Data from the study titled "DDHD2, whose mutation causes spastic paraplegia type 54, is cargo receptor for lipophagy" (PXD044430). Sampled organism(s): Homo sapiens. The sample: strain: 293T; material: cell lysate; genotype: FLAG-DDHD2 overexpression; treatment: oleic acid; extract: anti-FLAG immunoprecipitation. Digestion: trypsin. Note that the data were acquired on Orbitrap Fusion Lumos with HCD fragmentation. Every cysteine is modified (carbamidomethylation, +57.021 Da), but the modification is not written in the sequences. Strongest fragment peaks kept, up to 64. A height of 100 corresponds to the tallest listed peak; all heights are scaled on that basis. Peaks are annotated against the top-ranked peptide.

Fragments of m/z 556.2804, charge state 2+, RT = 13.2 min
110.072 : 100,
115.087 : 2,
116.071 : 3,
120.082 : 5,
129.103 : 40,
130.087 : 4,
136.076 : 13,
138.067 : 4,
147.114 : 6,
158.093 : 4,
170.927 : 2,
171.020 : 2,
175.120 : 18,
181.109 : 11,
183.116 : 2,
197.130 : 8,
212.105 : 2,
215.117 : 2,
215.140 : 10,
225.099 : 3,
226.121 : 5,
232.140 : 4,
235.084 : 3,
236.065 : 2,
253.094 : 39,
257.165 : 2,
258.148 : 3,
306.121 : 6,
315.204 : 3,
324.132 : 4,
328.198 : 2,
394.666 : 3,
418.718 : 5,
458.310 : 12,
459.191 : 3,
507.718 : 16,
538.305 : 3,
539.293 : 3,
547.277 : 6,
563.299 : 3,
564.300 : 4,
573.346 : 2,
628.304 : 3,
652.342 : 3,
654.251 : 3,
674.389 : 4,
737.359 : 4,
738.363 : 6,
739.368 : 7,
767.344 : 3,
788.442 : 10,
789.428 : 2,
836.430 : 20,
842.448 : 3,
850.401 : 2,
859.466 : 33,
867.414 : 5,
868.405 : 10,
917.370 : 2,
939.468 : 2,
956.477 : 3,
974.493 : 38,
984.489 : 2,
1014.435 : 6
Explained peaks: 175.120 -> y1 | 232.140 -> y2 | 458.310 -> y4 | 674.389 -> y6 | 859.466 -> y8 | 974.493 -> y9 | 253.094 -> b2 | 324.132 -> b3 | 654.251 -> b6 | 767.344 -> b7 | 158.093 -> y1-NH3 | 215.117 -> y2-NH3 | 328.198 -> y3-NH3 | 842.448 -> y8-NH3 | 956.477 -> y9-H2O | 235.084 -> b2-H2O | 306.121 -> b3-H2O | 225.099 -> a2 | 547.277 -> precursor-H2O++ | 110.072 -> immonium H
Possible identities:
1. HDANTDLIGR [0.99]
Modified residues: none
Molecular formula: C45H74N16O17
Calculated mass: 1110.5418 Da
Precursor error: +4.0 ppm
Explained intensity: 53%
Cleavages seen: 8 of 9
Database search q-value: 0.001
Protein's organism: Homo sapiens
Neutral mass: 1110.546 Da
Specificity: one end was not made by the enzyme
Order not fixed by the main ion series: T5-D6